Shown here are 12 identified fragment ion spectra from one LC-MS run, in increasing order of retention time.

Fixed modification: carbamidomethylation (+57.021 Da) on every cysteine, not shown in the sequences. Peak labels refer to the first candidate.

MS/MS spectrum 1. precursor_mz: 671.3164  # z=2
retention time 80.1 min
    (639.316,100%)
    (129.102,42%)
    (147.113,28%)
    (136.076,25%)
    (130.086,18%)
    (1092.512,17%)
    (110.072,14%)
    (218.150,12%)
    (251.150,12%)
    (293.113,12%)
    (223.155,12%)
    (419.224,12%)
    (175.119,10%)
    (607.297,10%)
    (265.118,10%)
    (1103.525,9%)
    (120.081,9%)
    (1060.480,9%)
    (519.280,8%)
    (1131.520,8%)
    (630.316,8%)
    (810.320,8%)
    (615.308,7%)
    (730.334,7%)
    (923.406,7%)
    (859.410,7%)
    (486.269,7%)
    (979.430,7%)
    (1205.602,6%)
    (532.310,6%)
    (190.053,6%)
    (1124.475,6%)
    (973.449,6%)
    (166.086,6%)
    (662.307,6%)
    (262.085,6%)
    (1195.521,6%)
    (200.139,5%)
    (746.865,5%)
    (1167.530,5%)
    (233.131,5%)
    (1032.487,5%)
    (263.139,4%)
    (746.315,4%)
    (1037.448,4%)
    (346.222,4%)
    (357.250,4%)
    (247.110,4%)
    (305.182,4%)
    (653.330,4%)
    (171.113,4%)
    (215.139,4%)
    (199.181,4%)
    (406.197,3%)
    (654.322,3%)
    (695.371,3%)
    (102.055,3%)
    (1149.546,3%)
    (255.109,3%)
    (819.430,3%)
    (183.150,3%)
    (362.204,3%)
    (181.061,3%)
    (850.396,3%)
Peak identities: y1+ = 147.113 | y2+ = 218.150 | y3+ = 305.182 | y4+ = 362.204 | y5+ = 419.224 | y6+ = 532.310 | y7+ = 695.371 | y9++ = 519.280 | b1+ = 190.053 | b5+ = 810.320 | b6+ = 923.406 | b8+ = 1037.448 | b9+ = 1124.475 | b10+ = 1195.521 | y1-H2O+ = 129.102 | y1-NH3+ = 130.086 | y2-H2O+ = 200.139 | b6-CH4SO+ = 859.410 | b8-CH4SO+ = 973.449 | b9-CH4SO+ = 1060.480 | b10-CH4SO+ = 1131.520 | a10+ = 1167.530 | prec-CH4SO++ = 639.316 | prec-H2O++ = 662.307 | imm(Y) = 136.076
Sequence: (+42.01)-M(+15.99)DRWYLGGSAK
Reliability: 0.99

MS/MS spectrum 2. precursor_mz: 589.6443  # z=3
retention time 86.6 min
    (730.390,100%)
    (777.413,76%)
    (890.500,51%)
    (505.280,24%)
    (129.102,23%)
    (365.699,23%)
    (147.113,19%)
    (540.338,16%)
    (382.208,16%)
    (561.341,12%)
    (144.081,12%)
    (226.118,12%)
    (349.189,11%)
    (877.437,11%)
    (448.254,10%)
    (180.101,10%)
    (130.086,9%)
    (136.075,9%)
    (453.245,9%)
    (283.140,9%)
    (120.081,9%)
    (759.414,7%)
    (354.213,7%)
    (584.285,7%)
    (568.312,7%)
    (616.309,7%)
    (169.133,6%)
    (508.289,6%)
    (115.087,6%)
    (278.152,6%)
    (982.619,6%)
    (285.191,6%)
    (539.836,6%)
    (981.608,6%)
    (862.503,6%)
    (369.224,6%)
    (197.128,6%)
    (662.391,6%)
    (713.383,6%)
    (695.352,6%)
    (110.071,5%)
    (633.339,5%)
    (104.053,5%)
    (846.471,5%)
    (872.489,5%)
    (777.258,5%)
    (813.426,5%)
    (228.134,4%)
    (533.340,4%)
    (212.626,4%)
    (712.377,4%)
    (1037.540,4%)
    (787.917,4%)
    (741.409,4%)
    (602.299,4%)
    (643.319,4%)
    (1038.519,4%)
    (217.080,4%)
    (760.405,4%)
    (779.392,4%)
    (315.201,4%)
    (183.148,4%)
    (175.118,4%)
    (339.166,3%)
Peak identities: y1+ = 147.113 | y2+ = 278.152 | y3+ = 349.189 | y5+ = 505.280 | y6+ = 633.339 | y7+ = 730.390 | y7++ = 365.699 | y8+ = 877.437 | b3+ = 285.191 | b4+ = 448.254 | b5+ = 561.341 | b6+ = 662.391 | b7+ = 777.413 | b8+ = 890.500 | b9+ = 1037.540 | y1-H2O+ = 129.102 | y1-NH3+ = 130.086 | y6-NH3+ = 616.309 | y8-CH4SO+ = 813.426 | b7-H2O+ = 759.414 | b8-H2O+ = 872.489 | a5+ = 533.340 | a8+ = 862.503 | prec-CH4SO+++ = 568.312 | internal-TD = 217.080 | internal-PQ = 226.118 | internal-GVA = 228.134 | internal-PQG = 283.140 | internal-PQGV = 382.208 | internal-PQGVA = 453.245 | internal-PQGVAM = 584.285 | imm(M) = 104.053 | imm(Y) = 136.075
Sequence: KGVYLTDIM(+15.99)PQGVAMK
Reliability: 0.99

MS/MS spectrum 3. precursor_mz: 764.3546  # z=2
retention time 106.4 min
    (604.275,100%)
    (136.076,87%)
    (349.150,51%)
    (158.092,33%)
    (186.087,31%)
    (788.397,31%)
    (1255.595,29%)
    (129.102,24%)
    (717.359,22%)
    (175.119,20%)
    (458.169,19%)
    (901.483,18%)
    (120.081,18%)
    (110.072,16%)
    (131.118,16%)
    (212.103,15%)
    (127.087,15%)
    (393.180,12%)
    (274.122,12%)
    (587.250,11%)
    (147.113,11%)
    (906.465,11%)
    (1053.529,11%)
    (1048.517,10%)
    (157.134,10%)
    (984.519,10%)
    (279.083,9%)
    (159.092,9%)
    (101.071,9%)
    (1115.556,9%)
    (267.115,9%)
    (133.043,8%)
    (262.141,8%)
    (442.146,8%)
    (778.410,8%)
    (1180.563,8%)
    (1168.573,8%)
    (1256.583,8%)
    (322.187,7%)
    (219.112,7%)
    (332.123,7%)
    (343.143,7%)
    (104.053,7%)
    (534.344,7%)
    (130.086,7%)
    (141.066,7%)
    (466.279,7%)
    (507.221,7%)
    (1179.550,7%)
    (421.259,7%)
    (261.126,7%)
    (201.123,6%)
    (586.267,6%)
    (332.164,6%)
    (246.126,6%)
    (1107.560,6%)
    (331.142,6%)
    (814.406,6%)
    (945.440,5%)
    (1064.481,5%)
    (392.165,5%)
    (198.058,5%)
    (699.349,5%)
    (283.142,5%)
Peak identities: y1+ = 147.113 | y2+ = 262.141 | y3+ = 393.180 | y4+ = 507.221 | y5+ = 604.275 | y6+ = 717.359 | y7+ = 788.397 | y8+ = 901.483 | y9+ = 1048.517 | y10+ = 1179.550 | b2+ = 186.087 | b3+ = 349.150 | y1-H2O+ = 129.102 | y1-NH3+ = 130.086 | y5-H2O+ = 586.267 | y5-NH3+ = 587.250 | y6-H2O+ = 699.349 | y9-CH4SO+ = 984.519 | y10-CH4SO+ = 1115.556 | b3-H2O+ = 331.142 | b3-NH3+ = 332.123 | a2+ = 158.092 | internal-PN = 212.103 | internal-M(+15.99)I = 261.126 | internal-MM(+15.99) = 279.083 | internal-M(+15.99)IA = 332.164 | internal-PNM = 343.143 | internal-MM(+15.99)I = 392.165 | internal-YMM(+15.99) = 442.146 | internal-PNMD = 458.169 | imm(M) = 104.053 | imm(Y) = 136.076 | y10+ M+1 = 1180.563
Sequence: NAYMM(+15.99)IALPNMDK
Reliability: 0.98

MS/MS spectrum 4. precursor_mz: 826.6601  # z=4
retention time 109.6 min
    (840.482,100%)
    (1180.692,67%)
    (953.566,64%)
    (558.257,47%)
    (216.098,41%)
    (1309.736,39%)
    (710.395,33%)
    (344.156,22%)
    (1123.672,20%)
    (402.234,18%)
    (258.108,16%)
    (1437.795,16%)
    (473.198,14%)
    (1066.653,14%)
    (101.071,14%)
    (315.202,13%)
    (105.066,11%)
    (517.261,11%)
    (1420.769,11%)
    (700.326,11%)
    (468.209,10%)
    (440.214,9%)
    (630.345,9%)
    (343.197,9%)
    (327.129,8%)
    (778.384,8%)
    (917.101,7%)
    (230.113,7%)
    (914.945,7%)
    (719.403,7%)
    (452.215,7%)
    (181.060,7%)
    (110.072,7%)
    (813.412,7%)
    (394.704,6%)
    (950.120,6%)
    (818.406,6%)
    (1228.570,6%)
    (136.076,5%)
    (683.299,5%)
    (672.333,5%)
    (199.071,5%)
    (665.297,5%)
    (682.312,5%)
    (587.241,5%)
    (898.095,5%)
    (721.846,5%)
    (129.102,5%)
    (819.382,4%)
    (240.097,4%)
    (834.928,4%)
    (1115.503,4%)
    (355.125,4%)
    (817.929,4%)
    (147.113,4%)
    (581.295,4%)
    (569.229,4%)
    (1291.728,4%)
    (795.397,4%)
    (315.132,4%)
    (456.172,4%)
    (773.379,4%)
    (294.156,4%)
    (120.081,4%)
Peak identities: y6++ = 394.704 | y7++ = 452.215 | y9+ = 1115.503 | y9++ = 558.257 | y11++ = 665.297 | y12++ = 721.846 | y13++ = 778.384 | y14++ = 834.928 | y15++ = 914.945 | y21++ = 1228.570 | y21+++ = 819.382 | y23+++ = 898.095 | y24+++ = 917.101 | y25+++ = 950.120 | b4+ = 343.197 | y5-NH3+ = 700.326 | imm(Q) = 101.071 | imm(H) = 110.072 | imm(F) = 120.081
Sequence: LTGAIVGHVGDGNFHCILLVDPDDAEEQRR
Reliability: 0.90
Likely co-fragmented peptide: SQQEGGILPLLDSPAK [z=2] - y1+ = 147.113 | b2+ = 216.098 | y3+ = 315.202 | b3+ = 344.156 | y4+ = 402.234 | b4+ = 473.198 | y5+ = 517.261 | b6+ = 587.241 | y6+ = 630.345 | b8+ = 813.412 | y8+ = 840.482 | y9+ = 953.566 | y10+ = 1066.653 | y11+ = 1123.672 | y12+ = 1180.692 | y13+ = 1309.736 | y14+ = 1437.795

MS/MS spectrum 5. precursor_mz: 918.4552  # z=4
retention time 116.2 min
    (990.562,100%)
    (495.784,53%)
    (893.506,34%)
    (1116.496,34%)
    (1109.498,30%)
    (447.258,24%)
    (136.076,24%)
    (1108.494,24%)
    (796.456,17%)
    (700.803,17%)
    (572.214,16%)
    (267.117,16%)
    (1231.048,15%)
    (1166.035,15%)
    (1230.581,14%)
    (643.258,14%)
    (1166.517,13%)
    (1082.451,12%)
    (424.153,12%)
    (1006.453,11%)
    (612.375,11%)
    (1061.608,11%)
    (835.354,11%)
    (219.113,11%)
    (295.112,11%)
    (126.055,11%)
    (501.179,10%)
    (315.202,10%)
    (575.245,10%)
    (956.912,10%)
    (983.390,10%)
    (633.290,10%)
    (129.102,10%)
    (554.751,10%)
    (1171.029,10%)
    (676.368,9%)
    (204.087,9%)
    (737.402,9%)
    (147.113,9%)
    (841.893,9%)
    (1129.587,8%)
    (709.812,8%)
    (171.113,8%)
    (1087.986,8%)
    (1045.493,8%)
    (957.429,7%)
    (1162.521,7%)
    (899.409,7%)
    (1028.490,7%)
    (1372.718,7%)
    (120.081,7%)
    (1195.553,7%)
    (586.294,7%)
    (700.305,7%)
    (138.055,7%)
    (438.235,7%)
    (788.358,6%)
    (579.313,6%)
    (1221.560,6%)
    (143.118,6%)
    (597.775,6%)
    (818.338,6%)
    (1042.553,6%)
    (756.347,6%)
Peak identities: y1+ = 147.113 | y3+ = 315.202 | y6+ = 612.375 | y8+ = 796.456 | y9+ = 893.506 | y9++ = 447.258 | y10+ = 990.562 | y10++ = 495.784 | y11+ = 1061.608 | b7+ = 835.354 | b9+ = 1045.493 | b20++ = 1171.029 | y1-H2O+ = 129.102 | b5-NH3+ = 575.245 | b7-NH3+ = 818.338 | internal-AV-CO = 143.118 | internal-AV = 171.113 | internal-PPSPSL = 579.313 | imm(F) = 120.081 | imm(Y) = 136.076
Sequence: QTTNFENPIYAEMDTEQKEAVAVAPPPSPSLPAK
Reliability: 0.90

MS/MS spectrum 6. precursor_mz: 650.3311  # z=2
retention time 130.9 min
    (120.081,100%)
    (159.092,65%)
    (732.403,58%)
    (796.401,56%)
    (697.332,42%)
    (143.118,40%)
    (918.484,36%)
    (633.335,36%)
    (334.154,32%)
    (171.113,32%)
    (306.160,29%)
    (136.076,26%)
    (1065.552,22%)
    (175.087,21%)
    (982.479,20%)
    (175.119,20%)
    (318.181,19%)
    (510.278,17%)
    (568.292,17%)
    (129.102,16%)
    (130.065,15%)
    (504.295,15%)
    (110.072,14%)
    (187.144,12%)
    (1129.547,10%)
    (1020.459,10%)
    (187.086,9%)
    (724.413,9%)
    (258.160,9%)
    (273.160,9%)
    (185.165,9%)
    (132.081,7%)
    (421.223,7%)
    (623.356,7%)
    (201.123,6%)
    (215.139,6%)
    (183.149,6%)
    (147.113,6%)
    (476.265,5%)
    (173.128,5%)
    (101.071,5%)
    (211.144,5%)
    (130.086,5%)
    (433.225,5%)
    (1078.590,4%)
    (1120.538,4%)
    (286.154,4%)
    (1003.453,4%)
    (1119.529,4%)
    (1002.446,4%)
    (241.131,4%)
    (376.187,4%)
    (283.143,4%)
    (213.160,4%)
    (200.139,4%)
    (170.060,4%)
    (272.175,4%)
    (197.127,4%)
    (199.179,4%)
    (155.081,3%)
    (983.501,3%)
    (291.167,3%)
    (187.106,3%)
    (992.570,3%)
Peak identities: y1+ = 175.119 | y3+ = 421.223 | y4+ = 568.292 | y5+ = 697.332 | y6+ = 796.401 | y7+ = 982.479 | y8+ = 1129.547 | b2+ = 171.113 | b3+ = 318.181 | y4-CH4SO+ = 504.295 | y5-CH4SO+ = 633.335 | y6-CH4SO+ = 732.403 | y7-CH4SO+ = 918.484 | y8-CH4SO+ = 1065.552 | a2+ = 143.118 | internal-WV-CO = 258.160 | internal-WV = 286.154 | internal-FW-CO = 306.160 | internal-FW = 334.154 | internal-VEF = 376.187 | internal-VFW = 433.225 | imm(F) = 120.081 | imm(W) = 159.092
Sequence: AVFWVEFVM(+15.99)R
Reliability: 0.99

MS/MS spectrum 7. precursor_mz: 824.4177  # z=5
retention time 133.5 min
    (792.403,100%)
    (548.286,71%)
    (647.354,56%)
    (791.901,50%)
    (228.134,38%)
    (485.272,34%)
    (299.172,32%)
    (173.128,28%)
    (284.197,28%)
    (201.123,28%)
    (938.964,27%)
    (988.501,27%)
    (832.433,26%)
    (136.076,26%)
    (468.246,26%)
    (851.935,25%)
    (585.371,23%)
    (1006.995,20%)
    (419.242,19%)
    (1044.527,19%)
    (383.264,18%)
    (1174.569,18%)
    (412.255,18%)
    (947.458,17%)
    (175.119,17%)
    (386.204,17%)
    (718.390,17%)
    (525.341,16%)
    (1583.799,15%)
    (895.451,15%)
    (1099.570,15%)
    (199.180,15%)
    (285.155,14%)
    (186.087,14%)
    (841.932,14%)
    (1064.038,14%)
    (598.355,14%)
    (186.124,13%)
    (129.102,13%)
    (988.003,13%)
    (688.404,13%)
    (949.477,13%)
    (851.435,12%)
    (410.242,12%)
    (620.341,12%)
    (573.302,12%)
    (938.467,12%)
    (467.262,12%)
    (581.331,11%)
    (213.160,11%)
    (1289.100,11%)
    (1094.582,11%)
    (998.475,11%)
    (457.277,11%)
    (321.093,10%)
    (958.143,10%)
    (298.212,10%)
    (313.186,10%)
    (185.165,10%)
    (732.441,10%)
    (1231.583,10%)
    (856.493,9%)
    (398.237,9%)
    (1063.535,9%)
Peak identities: y1+ = 175.119 | y3+ = 419.242 | y4+ = 548.286 | y5+ = 647.354 | y6+ = 718.390 | y7+ = 832.433 | y8+ = 947.458 | b2+ = 201.123 | b4+ = 386.204 | b5+ = 485.272 | b6+ = 598.355 | b5-H2O+ = 467.262 | b5-NH3+ = 468.246 | b6-NH3+ = 581.331 | b22-H2O++ = 1044.527 | a2+ = 173.128 | a5+ = 457.277 | internal-AGG = 186.087 | internal-ILG = 284.197 | internal-ANV = 285.155 | internal-VILG = 383.264 | internal-LANV = 398.237 | imm(Y) = 136.076
Sequence: SLANVILGGYGTTSTAGGKPMEISGTHTEINLDNAVEMIR
Reliability: 0.90
Likely co-fragmented peptide: VQALIYPALQALDTNVPSQQEGSHFPVLTR [z=4] - b2+ = 228.134 | b3+ = 299.172 | b4+ = 412.255 | b5+ = 525.341 | y5+ = 585.371 | b6+ = 688.404 | y6+ = 732.441 | b8+ = 856.493

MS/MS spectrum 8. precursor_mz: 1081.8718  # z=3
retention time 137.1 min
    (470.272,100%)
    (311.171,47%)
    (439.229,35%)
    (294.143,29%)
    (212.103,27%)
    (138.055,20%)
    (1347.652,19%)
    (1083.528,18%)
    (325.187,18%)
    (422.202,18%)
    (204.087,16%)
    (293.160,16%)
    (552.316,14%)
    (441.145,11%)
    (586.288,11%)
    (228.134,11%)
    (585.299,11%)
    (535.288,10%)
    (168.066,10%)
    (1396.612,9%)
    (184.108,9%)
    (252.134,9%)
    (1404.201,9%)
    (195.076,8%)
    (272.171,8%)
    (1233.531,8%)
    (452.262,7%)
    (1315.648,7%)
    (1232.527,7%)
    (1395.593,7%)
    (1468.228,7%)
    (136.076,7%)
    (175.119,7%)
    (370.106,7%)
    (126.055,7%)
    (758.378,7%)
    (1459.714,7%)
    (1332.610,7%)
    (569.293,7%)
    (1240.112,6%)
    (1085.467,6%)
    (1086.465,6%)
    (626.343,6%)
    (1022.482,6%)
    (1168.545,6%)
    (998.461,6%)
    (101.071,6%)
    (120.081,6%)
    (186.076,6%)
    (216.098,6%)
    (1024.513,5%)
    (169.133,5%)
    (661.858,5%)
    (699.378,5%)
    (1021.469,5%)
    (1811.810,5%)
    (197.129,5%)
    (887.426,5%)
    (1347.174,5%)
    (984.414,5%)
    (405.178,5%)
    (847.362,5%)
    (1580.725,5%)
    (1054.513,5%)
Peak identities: y1+ = 175.119 | y2+ = 272.171 | y4+ = 470.272 | y5+ = 585.299 | y7+ = 847.362 | y8+ = 984.414 | y9+ = 1085.467 | y10+ = 1232.527 | y11+ = 1395.593 | b2+ = 212.103 | b3+ = 311.171 | b4+ = 439.229 | b5+ = 552.316 | b9+ = 1024.513 | y4-H2O+ = 452.262 | y9-CH4SO+ = 1021.469 | y10-CH4SO+ = 1168.545 | b2-NH3+ = 195.076 | b3-H2O+ = 293.160 | b3-NH3+ = 294.143 | b4-NH3+ = 422.202 | b5-NH3+ = 535.288 | a2+ = 184.108 | internal-PV-CO = 169.133 | internal-PV = 197.129 | internal-SQ = 216.098 | internal-VQ = 228.134 | internal-PVQ = 325.187 | imm(Q) = 101.071 | imm(F) = 120.081 | imm(Y) = 136.076 | y9+ M+1 = 1086.465 | y10+ M+1 = 1233.531
Sequence: NPVQISQEQLLALETALYFTHM(+15.99)DDPTPR
Reliability: 0.99

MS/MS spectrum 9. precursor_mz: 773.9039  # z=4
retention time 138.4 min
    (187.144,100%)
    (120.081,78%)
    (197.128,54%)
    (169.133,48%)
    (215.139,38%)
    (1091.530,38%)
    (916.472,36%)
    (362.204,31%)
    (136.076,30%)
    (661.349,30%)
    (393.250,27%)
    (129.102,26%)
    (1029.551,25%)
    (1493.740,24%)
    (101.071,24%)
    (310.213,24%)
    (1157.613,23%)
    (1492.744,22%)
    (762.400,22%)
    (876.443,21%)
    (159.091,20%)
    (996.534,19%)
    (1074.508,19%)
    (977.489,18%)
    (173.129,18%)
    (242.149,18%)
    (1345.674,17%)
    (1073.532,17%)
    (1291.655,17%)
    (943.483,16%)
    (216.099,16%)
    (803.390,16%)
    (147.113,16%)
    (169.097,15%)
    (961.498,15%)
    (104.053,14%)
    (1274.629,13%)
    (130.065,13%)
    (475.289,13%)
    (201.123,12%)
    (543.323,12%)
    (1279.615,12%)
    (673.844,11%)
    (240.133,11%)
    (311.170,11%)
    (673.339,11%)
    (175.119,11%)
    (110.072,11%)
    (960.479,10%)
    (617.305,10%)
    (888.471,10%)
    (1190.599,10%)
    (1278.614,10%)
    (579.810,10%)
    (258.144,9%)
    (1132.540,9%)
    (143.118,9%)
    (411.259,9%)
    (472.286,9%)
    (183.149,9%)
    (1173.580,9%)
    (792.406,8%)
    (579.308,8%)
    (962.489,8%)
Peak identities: y1+ = 147.113 | y3+ = 362.204 | y4+ = 475.289 | y6+ = 661.349 | y7+ = 762.400 | y8+ = 876.443 | y9+ = 977.489 | y10+ = 1091.530 | y11+ = 1190.599 | y12+ = 1291.655 | b2+ = 215.139 | b5+ = 617.305 | b6+ = 803.390 | b7+ = 916.472 | b8+ = 1029.551 | b9+ = 1157.613 | b9++ = 579.308 | b11+ = 1345.674 | b11++ = 673.339 | b12+ = 1492.744 | y1-H2O+ = 129.102 | y2-NH3+ = 258.144 | y10-H2O+ = 1073.532 | y10-NH3+ = 1074.508 | y11-NH3+ = 1173.580 | y12-NH3+ = 1274.629 | y15-NH3++ = 792.406 | b2-H2O+ = 197.128 | b16-NH3++ = 943.483 | a2+ = 187.144 | a7+ = 888.471 | internal-TV-CO = 173.129 | internal-TV = 201.123 | internal-NT = 216.099 | internal-LQ = 242.149 | internal-PVI = 310.213 | internal-PVIT = 411.259 | imm(Q) = 101.071 | imm(M) = 104.053 | imm(F) = 120.081 | imm(W) = 159.091 | b9++ M+1 = 579.810 | b11++ M+1 = 673.844 | b12+ M+1 = 1493.740
Sequence: TIMDRWILQMGFPVITVNTNTGEISQK
Reliability: 0.99

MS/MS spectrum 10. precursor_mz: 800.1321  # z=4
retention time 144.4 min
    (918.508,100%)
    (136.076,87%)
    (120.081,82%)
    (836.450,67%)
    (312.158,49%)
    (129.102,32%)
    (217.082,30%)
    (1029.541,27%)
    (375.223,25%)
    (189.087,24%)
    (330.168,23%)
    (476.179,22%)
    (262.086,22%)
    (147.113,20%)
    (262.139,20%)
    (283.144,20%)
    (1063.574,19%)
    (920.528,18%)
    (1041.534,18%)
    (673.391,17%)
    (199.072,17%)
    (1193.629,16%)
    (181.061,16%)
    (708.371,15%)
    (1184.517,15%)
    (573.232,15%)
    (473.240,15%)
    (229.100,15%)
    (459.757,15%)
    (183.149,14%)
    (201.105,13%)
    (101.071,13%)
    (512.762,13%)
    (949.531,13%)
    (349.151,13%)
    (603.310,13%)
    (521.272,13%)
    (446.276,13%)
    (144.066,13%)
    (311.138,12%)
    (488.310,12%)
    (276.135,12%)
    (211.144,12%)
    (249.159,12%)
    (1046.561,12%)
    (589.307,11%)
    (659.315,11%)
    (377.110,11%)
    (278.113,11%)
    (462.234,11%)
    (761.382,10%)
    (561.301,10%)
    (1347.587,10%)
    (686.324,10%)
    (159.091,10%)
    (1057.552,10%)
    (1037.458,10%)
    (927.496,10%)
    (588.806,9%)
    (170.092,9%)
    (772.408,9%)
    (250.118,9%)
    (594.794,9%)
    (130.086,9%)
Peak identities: y1+ = 147.113 | y2+ = 262.139 | y3+ = 375.223 | y4+ = 488.310 | y6+ = 673.391 | y7+ = 836.450 | y8+ = 949.531 | y9+ = 1063.574 | y13++ = 761.382 | b2+ = 217.082 | b3+ = 330.168 | y1-H2O+ = 129.102 | y1-NH3+ = 130.086 | y9-NH3+ = 1046.561 | b2-H2O+ = 199.072 | b3-H2O+ = 312.158 | a2+ = 189.087 | internal-PM-CO = 201.105 | internal-PM = 229.100 | internal-YN-CO = 250.118 | internal-YN = 278.113 | internal-YF-CO = 283.144 | internal-YF = 311.138 | internal-YNA = 349.151 | internal-IYNA = 462.234 | internal-PMTEN = 573.232 | imm(F) = 120.081 | imm(Y) = 136.076
Sequence: DTLYFMDDAEKTFVPMTENIYNAIIDK
Reliability: 0.90
Likely co-fragmented peptide: NM(+15.99)DVKPLLNYFQPLFDWLK [z=3] - b2+ = 262.086 | b3+ = 377.110 | y3+ = 446.276 | b4+ = 476.179 | y4+ = 561.301 | y5+ = 708.371 | y7+ = 918.508 | b8+ = 927.496 | b9+ = 1041.534 | y9+ = 1193.629

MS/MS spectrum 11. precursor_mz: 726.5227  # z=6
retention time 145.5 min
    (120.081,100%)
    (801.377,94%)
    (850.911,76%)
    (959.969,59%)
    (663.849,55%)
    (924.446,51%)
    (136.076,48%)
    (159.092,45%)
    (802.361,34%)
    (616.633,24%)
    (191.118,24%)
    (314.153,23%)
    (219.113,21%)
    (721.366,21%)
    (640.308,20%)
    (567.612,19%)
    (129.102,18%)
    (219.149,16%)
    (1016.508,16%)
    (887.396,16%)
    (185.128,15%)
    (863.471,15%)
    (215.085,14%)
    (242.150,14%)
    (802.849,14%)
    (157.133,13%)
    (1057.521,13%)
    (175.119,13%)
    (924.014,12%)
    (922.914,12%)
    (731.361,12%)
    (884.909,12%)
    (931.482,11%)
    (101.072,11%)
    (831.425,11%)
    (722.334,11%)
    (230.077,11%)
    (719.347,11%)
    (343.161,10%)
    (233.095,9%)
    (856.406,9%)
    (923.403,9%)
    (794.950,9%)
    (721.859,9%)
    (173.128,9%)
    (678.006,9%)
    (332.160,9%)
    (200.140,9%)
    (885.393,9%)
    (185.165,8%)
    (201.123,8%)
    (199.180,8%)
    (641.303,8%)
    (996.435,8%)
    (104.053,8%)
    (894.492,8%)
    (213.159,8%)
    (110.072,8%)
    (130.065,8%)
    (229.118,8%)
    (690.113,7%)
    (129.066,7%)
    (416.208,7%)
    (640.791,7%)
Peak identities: y1+ = 175.119 | y6++ = 416.208 | y10++ = 663.849 | y11++ = 721.366 | y12++ = 801.377 | y13++ = 850.911 | y13+++ = 567.612 | y14++ = 924.446 | y14+++ = 616.633 | y15++ = 959.969 | y15+++ = 640.308 | y16++ = 1016.508 | y16+++ = 678.006 | b2+ = 233.095 | b3+ = 332.160 | b14++ = 884.909 | b2-H2O+ = 215.085 | b3-H2O+ = 314.153 | internal-LA-CO = 157.133 | internal-TV-CO = 173.128 | internal-LA = 185.128 | internal-VL-CO = 185.165 | internal-AF-CO = 191.118 | internal-TV = 201.123 | internal-VL = 213.159 | internal-AF = 219.113 | internal-EV = 229.118 | internal-DN = 230.077 | internal-LQ = 242.150 | internal-LDN = 343.161 | imm(Q) = 101.072 | imm(M) = 104.053 | imm(H) = 110.072 | imm(F) = 120.081 | imm(Y) = 136.076
Sequence: MTVLQNYFEQNRDEVLDNLLAFVCDIRPEIHENYR
Reliability: 0.90

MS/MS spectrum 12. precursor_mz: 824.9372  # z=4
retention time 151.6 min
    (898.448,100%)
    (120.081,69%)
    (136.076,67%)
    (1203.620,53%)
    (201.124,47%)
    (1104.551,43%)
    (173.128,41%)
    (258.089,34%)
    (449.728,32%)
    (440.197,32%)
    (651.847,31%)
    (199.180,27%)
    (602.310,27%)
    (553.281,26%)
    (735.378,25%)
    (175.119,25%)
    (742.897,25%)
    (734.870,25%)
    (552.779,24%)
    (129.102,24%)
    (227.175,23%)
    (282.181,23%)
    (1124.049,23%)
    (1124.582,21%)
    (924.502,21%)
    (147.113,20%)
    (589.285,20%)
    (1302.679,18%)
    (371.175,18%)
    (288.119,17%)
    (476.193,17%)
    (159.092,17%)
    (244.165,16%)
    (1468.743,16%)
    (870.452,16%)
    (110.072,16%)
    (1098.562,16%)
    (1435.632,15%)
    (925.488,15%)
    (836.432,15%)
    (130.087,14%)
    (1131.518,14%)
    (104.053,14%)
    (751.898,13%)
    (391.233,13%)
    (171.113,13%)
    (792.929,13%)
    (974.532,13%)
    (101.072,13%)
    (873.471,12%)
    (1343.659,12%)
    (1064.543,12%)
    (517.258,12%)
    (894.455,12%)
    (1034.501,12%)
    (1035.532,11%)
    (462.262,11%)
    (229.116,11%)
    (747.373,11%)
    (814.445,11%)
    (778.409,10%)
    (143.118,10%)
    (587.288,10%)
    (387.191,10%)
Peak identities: y1+ = 147.113 | y7+ = 898.448 | y7++ = 449.728 | y9+ = 1098.562 | y12+ = 1468.743 | y12++ = 734.870 | b7+ = 870.452 | b9+ = 1104.551 | b10+ = 1203.620 | b11+ = 1302.679 | y1-H2O+ = 129.102 | y1-NH3+ = 130.087 | internal-PCL = 371.175 | internal-PCFA = 476.193 | imm(F) = 120.081 | imm(Y) = 136.076 | imm(W) = 159.092 | y12++ M+1 = 735.378
Sequence: IPYPNWVYAVVVTVAGVPCLSIPCFAIYK
Reliability: 0.90

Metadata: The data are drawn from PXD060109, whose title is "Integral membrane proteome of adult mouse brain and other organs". The sample analysed here came from Mus musculus. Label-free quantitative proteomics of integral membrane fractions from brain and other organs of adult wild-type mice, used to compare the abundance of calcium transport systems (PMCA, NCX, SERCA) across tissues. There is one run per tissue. Conditions of this sample: genotype: wild type; material: kidney; extract: integral membrane fraction (carbonate-extracted); time: adult. Digestion was done with trypsin.